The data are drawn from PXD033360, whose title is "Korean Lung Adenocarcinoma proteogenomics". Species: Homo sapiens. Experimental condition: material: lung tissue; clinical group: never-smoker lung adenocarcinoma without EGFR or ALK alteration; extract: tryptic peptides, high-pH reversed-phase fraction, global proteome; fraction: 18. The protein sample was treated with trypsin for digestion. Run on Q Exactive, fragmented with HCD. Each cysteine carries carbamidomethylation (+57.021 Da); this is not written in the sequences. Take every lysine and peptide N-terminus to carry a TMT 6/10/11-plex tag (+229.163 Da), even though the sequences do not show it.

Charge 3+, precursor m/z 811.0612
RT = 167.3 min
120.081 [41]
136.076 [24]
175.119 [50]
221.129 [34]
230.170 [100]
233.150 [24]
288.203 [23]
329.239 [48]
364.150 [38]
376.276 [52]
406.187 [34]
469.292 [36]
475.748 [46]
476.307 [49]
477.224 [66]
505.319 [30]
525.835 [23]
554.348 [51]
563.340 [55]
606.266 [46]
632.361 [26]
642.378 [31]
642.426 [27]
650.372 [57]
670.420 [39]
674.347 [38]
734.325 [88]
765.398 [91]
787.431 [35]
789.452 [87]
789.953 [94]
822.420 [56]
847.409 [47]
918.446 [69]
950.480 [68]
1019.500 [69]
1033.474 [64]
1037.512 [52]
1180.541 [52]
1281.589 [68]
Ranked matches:
#1 VFSSN[Deamidated]GQSITFDAIQEACAR (99%)
Calculated monoisotopic mass: 2430.1688 Da
Mass error: -2.9 ppm
Cleavages seen: 18 of 19
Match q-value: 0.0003
Precursor neutral mass: 2430.162 Da
Fragment annotation:
tag ion 230.170
b5 765.398
y6 734.325
y8 918.446
b8-H2O 1019.500
b7 950.480
y11 1281.589
y4 477.224
y9 1033.474
b4 650.372
b6 822.420
b3 563.340
y10 1180.541
b8 1037.512
y1 175.119
b2 476.307
b1 329.239
y7 847.409
y5 606.266
imm. F 120.081
int. TFD 364.150
y3 406.187
b4-H2O 632.361